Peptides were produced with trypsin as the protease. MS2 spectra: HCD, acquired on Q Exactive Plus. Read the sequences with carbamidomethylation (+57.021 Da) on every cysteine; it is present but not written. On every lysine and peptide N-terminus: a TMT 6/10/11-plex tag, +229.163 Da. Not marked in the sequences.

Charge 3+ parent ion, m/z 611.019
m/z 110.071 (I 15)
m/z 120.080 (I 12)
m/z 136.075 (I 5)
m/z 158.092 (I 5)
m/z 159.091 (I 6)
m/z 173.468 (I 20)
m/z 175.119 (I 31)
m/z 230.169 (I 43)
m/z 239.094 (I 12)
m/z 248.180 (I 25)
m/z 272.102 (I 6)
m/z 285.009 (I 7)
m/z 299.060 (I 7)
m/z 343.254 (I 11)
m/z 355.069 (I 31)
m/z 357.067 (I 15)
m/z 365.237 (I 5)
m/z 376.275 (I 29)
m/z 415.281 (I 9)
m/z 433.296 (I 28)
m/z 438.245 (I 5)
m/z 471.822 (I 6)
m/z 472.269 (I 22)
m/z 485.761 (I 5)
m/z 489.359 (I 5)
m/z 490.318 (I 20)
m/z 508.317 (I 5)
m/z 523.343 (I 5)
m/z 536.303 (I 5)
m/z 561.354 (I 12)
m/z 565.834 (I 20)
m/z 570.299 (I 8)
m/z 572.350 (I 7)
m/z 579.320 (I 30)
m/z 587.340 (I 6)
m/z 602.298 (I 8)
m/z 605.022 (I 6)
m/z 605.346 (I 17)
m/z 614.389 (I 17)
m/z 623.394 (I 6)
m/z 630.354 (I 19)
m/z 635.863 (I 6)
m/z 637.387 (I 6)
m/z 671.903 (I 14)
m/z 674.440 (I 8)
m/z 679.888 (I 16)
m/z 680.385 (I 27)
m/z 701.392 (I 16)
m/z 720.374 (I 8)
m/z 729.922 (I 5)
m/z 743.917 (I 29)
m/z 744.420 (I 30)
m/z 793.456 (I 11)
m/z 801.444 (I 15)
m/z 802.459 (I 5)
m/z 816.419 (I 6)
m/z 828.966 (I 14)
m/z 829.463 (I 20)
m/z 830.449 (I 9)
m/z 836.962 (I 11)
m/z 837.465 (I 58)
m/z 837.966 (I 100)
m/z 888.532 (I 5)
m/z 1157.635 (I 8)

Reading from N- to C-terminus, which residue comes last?
Arginine, i.e. R.

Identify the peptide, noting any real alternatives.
{"LEWKDEVQVAR": 0.99}

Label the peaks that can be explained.
230.169 whole tag; 175.119 y1; 744.420 b8 2+ iso1; 743.917 b8 2+; 680.385 y9 2+; 565.834 b5 2+; 829.463 b10 2+ iso1; 630.354 b6 2+; 605.346 prec-NH3 3+; 679.888 b7 2+; 701.392 y6; 828.966 b10 2+; 343.254 b1; 793.456 b9 2+; 572.350 y5; 159.091 Imm-W; 605.022 prec-H2O 3+; 816.419 y7; 587.340 y8 2+; 158.092 y1-NH3; 508.317 b4 2+

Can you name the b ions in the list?
b1, b4, b5, b6, b7, b8, b9 and b10.

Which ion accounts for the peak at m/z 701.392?
The ion observed at m/z 701.392 is y6. It represents the last 6 residues (EVQVAR), charge 1+.